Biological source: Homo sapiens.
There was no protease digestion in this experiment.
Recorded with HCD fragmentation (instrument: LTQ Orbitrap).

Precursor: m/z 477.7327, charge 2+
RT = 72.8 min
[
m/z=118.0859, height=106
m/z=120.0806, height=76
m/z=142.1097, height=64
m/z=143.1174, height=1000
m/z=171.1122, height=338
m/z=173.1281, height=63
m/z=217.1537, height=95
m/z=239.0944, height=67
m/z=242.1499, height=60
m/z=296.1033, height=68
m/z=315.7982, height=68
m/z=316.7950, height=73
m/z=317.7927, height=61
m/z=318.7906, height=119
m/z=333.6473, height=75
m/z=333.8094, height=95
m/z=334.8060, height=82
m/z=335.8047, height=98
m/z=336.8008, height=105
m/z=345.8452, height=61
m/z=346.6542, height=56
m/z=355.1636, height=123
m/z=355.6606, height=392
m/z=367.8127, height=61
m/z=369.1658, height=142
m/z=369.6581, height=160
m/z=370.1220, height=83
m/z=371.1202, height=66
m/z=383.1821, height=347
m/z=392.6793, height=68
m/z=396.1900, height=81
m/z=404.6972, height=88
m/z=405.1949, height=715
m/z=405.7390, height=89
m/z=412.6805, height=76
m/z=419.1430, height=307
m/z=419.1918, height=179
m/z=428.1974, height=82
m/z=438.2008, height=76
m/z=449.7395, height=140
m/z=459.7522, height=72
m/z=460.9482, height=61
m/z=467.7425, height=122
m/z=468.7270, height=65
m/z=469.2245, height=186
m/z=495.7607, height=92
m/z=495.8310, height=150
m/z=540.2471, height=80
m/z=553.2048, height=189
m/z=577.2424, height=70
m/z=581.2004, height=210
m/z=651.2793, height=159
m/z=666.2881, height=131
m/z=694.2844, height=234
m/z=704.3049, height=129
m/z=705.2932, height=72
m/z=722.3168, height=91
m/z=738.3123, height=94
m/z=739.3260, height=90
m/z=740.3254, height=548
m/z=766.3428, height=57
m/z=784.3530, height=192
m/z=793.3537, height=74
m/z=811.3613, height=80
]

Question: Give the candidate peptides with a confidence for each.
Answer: GLYCDVSVV (confidence 95%)

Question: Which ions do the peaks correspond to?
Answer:
mz,ion
143.1174,a2
171.1122,b2
784.3530,y7
469.2245,precursor-NH3++
651.2793,b6
118.0859,y1
217.1537,y2
738.3123,b7
468.7270,precursor-H2O++
766.3428,y7-H2O

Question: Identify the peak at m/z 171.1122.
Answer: m/z 171.1122 corresponds to b2, i.e. the first 2 residues (GL), charge 1+.

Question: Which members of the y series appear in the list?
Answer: y1, y2 and y7.